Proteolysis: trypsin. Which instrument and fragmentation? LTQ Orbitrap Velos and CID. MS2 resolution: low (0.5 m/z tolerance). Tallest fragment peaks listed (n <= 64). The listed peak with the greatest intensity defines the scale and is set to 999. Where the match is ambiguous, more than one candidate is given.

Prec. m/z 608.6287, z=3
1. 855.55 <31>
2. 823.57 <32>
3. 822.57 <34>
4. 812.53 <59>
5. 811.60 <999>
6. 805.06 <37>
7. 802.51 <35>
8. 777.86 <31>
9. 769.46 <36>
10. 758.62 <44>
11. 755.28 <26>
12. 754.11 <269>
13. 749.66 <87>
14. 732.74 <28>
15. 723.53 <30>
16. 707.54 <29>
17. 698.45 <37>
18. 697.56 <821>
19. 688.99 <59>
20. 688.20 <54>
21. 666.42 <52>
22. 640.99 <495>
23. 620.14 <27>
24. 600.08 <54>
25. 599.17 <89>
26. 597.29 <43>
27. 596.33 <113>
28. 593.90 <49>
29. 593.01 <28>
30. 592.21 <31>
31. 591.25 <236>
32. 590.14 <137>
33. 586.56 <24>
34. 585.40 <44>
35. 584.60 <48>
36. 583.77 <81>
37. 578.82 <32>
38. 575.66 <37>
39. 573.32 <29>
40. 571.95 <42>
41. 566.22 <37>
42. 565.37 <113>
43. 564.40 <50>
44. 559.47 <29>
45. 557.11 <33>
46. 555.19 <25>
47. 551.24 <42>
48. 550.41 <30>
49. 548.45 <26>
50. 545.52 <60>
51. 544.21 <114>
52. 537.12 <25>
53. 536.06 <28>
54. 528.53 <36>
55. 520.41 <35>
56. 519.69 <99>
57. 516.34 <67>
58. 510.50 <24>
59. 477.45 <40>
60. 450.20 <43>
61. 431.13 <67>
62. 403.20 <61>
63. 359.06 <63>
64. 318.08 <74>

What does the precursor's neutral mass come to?
Neutral mass: 1822.864 Da; formula: (m/z − 1.00728) × 3.

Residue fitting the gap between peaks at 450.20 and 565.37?
Observed 115.17, residue mass 115.03, matched to aspartate (D).

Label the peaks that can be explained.
450.20 y4
565.37 y5
583.77 y11 2+
640.99 y12 2+
697.56 y13 2+
754.11 y14 2+
811.60 y15 2+
318.08 b3
431.13 b4
544.21 b5
566.22 y5 isotope

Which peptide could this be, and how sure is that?
AMDILNKPGDGFDAFGR [99%]

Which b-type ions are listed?
b3, b4 and b5.

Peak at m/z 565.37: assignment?
The ion y5 gives the peak at m/z 565.37; it corresponds to the last 5 residues (DAFGR), charge 1+.